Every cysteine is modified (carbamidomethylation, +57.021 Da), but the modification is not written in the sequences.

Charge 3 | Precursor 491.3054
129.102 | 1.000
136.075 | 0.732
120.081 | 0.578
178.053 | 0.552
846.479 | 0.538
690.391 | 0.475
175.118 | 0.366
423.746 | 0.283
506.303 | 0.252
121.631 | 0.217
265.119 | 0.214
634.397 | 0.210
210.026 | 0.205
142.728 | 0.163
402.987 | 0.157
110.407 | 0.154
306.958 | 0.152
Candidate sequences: {"KLVTALPDKAFLR": "strong, 90%"}
Chemical formula: C69H118N18O17
Theoretical neutral mass: 1470.8922 Da
Mass error: +1.4 ppm
Bond coverage: 4 of 12
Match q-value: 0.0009
Source protein: RNB domain-containing protein (ASPBRDRAFT_53918, A0A1L9UQA1)
Protein positions: 966-978
Protein's organism: Aspergillus brasiliensis
Measured neutral mass: 1470.894 Da
Identified fragments:
ion	m/z
y1	175.118
y4	506.303
y5	634.397
y7	846.479
y7^2	423.746
imm(F)	120.081

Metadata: The sample originates from Aspergillus brasiliensis CBS 101740. Digestion: trypsin. Note that the instrument was Q Exactive HF.